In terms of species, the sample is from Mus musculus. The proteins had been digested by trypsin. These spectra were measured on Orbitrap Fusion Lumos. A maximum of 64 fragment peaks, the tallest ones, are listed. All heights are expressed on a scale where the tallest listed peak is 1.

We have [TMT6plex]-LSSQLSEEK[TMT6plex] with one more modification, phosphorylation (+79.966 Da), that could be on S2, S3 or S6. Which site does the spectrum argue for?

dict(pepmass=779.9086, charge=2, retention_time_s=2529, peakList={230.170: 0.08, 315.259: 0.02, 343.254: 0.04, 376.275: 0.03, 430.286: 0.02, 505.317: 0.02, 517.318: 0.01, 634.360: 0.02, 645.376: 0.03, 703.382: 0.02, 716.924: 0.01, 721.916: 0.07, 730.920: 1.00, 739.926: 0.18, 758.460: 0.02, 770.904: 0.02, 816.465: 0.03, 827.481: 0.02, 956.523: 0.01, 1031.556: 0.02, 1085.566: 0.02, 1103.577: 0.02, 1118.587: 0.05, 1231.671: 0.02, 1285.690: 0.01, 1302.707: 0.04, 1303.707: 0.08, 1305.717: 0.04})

The site turns out to be S6: [TMT6plex]-LSSQLS[Phospho]EEK[TMT6plex]. Placement on S6 fits b(3) at 517.318, b(4) at 645.376 and b(5) at 758.460; placement on S3 does not. Fits S6, not S2: b(2) at 430.286, b(4) at 645.376 and b(5) at 758.460.

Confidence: 0.99
Fragment annotation:
- y(1), 376.275
- y(2), 505.317
- y(3), 634.360
- b(1), 343.254
- b(2), 430.286
- b(3), 517.318
- b(4), 645.376
- b(5), 758.460
- y(4)-H3PO4, 703.382
- y(5)-H3PO4, 816.465
- y(7)-H3PO4, 1031.556
- y(8)-H3PO4, 1118.587
- b(6)-H3PO4, 827.481
- b(7)-H3PO4, 956.523
- b(8)-H3PO4, 1085.566
- a(1), 315.259
- precursor-H3PO4++, 730.920
- precursor-H2O++, 770.904
- intact tag, 230.170